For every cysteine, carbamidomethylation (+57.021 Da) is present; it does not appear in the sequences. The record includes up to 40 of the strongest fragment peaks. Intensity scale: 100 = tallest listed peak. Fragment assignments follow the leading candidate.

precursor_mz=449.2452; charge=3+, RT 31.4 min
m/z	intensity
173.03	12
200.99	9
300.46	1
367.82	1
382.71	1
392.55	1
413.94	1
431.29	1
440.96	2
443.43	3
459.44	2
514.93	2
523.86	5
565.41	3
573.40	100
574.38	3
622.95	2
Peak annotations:
  523.86 y9(2+)
  573.40 y10(2+)
  200.99 b2
  173.03 a2
  443.43 parent-H2O(3+)
Ranked matches:
* TVVEEEEAKLAK [highly likely]
Molecular formula: C58H100N14O22
Precursor error: +0.1 ppm
Share of listed intensity explained: 86%
Backbone bonds with an ion: 2 of 11
Neutral mass: 1344.714 Da

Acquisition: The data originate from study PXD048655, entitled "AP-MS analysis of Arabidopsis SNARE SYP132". Sample origin: Arabidopsis thaliana. Experimental condition: material: plasma membrane fraction, GFP-trap co-immunoprecipitate. Proteins were digested with trypsin. Note that the data were acquired on LTQ Orbitrap Elite with CID fragmentation. Expect fragment mass errors of up to 0.5 m/z.